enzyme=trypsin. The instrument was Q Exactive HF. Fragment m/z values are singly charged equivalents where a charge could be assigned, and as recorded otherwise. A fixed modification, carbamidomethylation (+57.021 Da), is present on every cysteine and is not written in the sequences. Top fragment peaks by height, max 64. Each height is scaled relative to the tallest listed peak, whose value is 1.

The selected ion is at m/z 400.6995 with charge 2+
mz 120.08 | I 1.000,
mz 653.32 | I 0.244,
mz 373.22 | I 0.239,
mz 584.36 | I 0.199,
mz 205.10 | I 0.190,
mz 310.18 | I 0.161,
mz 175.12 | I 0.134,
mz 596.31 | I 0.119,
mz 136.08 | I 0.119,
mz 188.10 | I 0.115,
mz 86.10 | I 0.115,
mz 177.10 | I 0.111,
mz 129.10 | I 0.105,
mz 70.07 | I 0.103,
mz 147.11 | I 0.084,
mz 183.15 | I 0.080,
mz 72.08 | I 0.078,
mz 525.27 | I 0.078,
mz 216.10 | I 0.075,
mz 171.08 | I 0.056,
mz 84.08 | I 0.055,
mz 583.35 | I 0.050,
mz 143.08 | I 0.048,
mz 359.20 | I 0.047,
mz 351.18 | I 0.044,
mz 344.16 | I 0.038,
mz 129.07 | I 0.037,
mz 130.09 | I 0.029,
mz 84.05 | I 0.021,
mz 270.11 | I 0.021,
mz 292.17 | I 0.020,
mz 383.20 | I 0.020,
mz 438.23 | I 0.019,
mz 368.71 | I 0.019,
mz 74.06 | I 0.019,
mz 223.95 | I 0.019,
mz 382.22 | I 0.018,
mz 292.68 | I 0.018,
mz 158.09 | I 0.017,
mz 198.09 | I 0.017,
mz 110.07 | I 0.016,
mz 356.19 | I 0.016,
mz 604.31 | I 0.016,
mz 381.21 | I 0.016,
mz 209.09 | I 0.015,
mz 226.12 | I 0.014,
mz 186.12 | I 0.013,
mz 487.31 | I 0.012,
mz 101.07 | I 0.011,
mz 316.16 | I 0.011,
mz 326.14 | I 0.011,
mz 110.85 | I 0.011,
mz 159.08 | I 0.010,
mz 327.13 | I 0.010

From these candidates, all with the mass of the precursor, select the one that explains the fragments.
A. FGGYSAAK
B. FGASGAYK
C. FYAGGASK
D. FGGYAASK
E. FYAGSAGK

Selected: B, FGASGAYK. Totals of matched b and y ions: 4 for A, 8 for B, 2 for C, 4 for D and 2 for E.

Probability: 0.99
Fragment matches: 147.11 = y1; 310.18 = y2; 381.21 = y3; 438.23 = y4; 525.27 = y5; 596.31 = y6; 653.32 = y7; 205.10 = b2; 129.10 = y1-H2O; 130.09 = y1-NH3; 292.17 = y2-H2O; 177.10 = a2; 101.07 = internal GA-CO; 129.07 = internal GA; 159.08 = internal AS; 198.09 = internal GAS-H2O; 216.10 = internal GAS; 84.08 = immonium K-NH3; 120.08 = immonium F; 136.08 = immonium Y